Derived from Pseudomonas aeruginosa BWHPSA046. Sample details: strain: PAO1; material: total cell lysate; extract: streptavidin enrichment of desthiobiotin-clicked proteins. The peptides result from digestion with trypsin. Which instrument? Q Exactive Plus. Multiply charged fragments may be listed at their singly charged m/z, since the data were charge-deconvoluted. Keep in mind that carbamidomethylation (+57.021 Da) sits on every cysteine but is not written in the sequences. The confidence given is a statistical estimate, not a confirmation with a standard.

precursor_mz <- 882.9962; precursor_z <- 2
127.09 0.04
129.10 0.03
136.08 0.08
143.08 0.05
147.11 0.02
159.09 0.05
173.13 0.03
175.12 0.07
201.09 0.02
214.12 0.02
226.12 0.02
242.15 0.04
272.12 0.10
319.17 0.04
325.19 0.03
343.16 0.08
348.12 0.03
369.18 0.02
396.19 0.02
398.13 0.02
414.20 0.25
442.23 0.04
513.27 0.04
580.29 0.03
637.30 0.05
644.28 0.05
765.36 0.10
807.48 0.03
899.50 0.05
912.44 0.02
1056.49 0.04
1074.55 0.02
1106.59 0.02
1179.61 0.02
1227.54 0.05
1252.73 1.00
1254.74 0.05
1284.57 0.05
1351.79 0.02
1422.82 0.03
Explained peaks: 1252.73 = y12, 414.20 = b5, 272.12 = b3, 343.16 = b4, 143.08 = b2, 513.27 = b6, 242.15 = int(AAV), 129.10 = y1-18, 325.19 = int(VPQ), 226.12 = int(PQ), 201.09 = int(AE), 1351.79 = y13, 396.19 = b5-18, 147.11 = y1
Assignment: AAEAAVPQAQGLLVEAVK (fairly high)
Chemical formula: C78H133N21O25 | Calculated monoisotopic mass: 1763.9781 Da | Matched intensity: 62% | Cleavages seen: 6 of 17